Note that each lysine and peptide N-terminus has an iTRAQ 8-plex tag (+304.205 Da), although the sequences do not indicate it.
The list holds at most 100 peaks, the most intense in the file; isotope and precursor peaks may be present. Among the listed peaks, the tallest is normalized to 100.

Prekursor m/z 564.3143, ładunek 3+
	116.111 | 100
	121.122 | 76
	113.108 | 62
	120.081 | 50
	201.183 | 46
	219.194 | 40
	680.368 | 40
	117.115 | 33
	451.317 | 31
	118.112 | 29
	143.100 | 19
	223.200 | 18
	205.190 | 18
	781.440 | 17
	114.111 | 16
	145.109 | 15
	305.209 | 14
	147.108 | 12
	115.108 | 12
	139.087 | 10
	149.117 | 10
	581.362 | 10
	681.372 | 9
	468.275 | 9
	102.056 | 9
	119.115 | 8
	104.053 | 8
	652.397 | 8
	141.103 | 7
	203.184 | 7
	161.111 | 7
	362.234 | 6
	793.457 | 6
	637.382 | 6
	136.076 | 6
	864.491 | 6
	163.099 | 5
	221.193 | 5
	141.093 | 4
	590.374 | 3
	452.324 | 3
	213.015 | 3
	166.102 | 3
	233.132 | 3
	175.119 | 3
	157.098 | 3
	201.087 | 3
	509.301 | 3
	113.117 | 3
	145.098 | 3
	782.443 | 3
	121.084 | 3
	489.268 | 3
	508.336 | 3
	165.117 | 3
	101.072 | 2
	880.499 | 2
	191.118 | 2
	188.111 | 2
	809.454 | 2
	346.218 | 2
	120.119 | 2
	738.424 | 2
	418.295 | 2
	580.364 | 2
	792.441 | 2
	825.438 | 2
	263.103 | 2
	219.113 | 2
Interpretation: GFGNIAFDGGK - 99%
Calculated mass: 1689.9300 Da | Error: -5.3 ppm | Explained intensity: 52% | Bond coverage: 7 of 10 | Residues whose order the peaks leave open: G3-N4, F7-G9
Fragment matches: 451.317 = y1+, 508.336 = y2+, 362.234 = b1+, 509.301 = b2+, 680.368 = b4+, 793.457 = b5+, 864.491 = b6+, 809.454 = y5-H2O+, 880.499 = y6-H2O+, 113.108 = tag reporter, 113.117 = tag reporter, 114.111 = tag reporter, 115.108 = tag reporter, 116.111 = tag reporter, 117.115 = tag reporter, 118.112 = tag reporter, 119.115 = tag reporter, 120.119 = tag reporter, 121.122 = tag reporter, 452.324 = y1+ isotope, 681.372 = b4+ isotope

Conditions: The sample was prepared from Acanthochromis polyacanthus. Recorded for this sample: material: whole brain; time: juvenile, 5 weeks old; extract: protein, tryptic peptides, SCX fractionated; mixed channels: control and elevated CO2 (short-term, long-term, inter-generational) for sensitive and tolerant parental phenotypes. The peptides result from digestion with trypsin. The measurements were made on Q Exactive HF.